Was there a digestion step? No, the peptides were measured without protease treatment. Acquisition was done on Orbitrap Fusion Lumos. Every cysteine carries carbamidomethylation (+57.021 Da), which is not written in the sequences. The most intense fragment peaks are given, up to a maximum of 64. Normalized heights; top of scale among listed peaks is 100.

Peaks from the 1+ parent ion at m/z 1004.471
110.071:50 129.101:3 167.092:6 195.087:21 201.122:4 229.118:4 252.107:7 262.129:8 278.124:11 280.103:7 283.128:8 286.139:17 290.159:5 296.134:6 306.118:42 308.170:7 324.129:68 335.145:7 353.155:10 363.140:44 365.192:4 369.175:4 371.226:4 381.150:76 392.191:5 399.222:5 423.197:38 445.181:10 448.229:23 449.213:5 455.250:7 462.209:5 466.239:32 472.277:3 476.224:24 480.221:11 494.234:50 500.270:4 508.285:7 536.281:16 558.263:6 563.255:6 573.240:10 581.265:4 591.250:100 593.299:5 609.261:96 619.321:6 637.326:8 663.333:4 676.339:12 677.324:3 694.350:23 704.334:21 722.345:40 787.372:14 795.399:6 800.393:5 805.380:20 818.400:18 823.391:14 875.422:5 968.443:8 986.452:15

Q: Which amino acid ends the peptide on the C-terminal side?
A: Y, that is, tyrosine.

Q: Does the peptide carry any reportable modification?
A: No, nothing to report.

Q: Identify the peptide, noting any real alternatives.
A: {"EGHGLDLTY": 0.99}

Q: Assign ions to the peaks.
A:
110.071: immonium H
167.092: int. GH-CO
195.087: int. GH
201.122: int. LD-CO
229.118: int. LD
252.107: int. GHG
283.128: y2
286.139: int. GLD
296.134: a3
308.170: int. HGL
324.129: b3
353.155: a4
363.140: b4-H2O
365.192: int. GHGL
381.150: b4
399.222: int. GLDL
423.197: int. HGLD
466.239: a5
476.224: b5-H2O
494.234: b5
581.265: a6
591.250: b6-H2O
609.261: b6
663.333: y6-H2O
694.350: a7
704.334: b7-H2O
722.345: b7
795.399: a8
800.393: y7-H2O
805.380: b8-H2O
818.400: y7
823.391: b8
875.422: y8
986.452: parent-H2O